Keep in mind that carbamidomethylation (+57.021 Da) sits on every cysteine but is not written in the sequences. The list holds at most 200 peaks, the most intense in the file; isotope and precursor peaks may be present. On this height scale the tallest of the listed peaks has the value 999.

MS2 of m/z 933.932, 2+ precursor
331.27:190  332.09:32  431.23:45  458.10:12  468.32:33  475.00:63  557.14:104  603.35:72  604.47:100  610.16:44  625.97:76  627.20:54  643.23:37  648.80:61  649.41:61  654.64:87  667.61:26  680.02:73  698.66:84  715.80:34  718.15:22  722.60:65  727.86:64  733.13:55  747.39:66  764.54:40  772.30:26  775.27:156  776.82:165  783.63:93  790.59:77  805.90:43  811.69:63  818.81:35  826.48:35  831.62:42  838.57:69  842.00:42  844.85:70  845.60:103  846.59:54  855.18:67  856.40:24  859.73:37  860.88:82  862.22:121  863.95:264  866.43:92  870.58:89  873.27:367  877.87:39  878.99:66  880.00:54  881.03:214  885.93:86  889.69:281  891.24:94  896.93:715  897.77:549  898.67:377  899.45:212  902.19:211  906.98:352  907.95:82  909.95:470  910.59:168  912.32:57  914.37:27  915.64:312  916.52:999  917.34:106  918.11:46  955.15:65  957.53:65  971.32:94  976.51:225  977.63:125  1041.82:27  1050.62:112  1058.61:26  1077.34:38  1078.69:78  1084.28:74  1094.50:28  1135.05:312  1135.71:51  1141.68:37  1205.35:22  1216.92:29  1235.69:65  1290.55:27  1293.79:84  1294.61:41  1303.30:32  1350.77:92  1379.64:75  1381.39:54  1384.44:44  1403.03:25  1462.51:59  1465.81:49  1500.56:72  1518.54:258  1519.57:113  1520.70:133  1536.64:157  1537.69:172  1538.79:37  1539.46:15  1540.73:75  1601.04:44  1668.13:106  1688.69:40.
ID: ETEQSGTGTPSSTSSVPSK (almost certain, 99%)
Chemical formula: C74H123N21O35
Theoretical neutral mass: 1865.8490 Da
Fragment assignments: y3 (331.27); y6 (604.47); y10 (976.51); y13 (1235.69); y15 (1379.64); b9 (891.24); b14 (1350.77); b16 (1536.64); y8-NH3 (775.27); b5-H2O (557.14); b8-H2O (772.30); b9-H2O (873.27); b10-NH3 (971.32); b11-NH3 (1058.61); y10+i (977.63); b16+i (1537.69)

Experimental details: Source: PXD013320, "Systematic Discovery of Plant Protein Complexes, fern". Sample: Ceratopteris richardii. Sample details: run type: fraction series; material: frond extract; extract: native extract, size exclusion chromatography. Protein digestion was performed with trypsin. Data acquired on Orbitrap Fusion. Fragment m/z values are accurate only to about 0.5.